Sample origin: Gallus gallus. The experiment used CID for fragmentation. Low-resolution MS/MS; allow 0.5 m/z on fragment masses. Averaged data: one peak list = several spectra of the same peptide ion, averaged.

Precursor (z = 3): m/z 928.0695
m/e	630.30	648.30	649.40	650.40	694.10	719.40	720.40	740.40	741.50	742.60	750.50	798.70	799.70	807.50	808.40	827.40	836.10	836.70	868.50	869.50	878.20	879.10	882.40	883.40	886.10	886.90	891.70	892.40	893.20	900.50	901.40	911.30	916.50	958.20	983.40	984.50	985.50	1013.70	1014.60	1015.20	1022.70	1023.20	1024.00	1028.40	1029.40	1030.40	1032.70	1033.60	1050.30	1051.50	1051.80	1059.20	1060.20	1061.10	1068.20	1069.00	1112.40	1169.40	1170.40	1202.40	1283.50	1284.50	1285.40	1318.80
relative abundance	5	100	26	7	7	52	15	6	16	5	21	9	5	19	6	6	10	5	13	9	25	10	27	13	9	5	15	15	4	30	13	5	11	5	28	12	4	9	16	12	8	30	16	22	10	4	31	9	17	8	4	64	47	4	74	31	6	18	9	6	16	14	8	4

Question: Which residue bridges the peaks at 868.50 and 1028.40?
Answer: A gap of 159.90 fits cysteine (C) with carbamidomethylation, residue mass 160.03.

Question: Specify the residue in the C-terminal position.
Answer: K, that is, lysine.

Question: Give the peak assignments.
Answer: y6 (648.30) | y7 +A (719.40) | y8 +Y (882.40) | y9 +T (983.40) | y10 +E (1112.40) | y11 +G (1169.40) | y12 +N (1283.50) | y16^2+ (878.20) | b7 (868.50) | b8 +C[Carbamidomethyl] (1028.40) | b12^2+ (750.50) | b13^2+ +N (807.50) | b14^2+ +G (836.10) | b15^2+ +E (900.50) | b17^2+ +TY (1032.70) | b18^2+ +A (1068.20) | b23^2+ (1318.80) | y6-H2O (630.30) | y6 isotope (649.40) | y7 isotope (720.40) | b7 isotope (869.50) | y8 isotope (883.40) | y9 isotope (984.50) | b8 isotope (1029.40) | y11 isotope (1170.40) | y12 isotope (1284.50)

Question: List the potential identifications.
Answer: TC[Carbamidomethyl]VHLEQC[Carbamidomethyl]PC[Carbamidomethyl]TLNGETYAPGDTMK
Estimated confidence: confident
Also possible: none found

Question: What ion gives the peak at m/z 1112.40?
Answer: m/z 1112.40 is y10: the last 10 residues (ETYAPGDTMK), charge 1+.

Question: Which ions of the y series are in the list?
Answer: y6, y7, y8, y9, y10, y11, y12 and y16.

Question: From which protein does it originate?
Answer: Mucin-6 (MUC6, F1NBL0), residues 305 to 328.

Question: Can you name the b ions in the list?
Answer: b7, b8, b12, b13, b14, b15, b17, b18 and b23.